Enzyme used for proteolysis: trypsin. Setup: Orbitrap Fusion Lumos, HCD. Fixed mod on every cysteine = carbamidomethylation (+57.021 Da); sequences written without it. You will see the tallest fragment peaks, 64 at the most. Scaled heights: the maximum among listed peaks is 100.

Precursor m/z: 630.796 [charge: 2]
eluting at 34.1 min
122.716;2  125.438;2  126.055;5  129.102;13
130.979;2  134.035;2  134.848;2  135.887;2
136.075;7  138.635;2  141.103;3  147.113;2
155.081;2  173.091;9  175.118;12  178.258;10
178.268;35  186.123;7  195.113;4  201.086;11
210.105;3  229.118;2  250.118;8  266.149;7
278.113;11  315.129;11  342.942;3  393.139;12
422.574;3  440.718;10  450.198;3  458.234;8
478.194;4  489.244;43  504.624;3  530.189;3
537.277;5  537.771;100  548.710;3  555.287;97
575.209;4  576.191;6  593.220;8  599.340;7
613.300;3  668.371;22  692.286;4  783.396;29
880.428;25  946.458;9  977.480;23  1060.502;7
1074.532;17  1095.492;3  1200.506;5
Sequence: AENYDIPPADR (99%)
PTMs: none
Formula: C54H81N15O20
Calculated mass: 1259.5782 Da
Explained intensity: 42%
Bonds covered: 7 of 10
Peak assignments: 555.287 y5, 783.396 y7, 668.371 y6, 393.139 internal NYD, 175.118 y1, 201.086 b2, 315.129 b3, 946.458 y8, 173.091 a2, 458.234 y4, 593.220 b5, 1060.502 y9, 136.075 imm Y, 266.149 internal PPA, 576.191 b5-NH3, 537.277 y5-H2O, 478.194 b4, 575.209 b5-H2O, 450.198 a4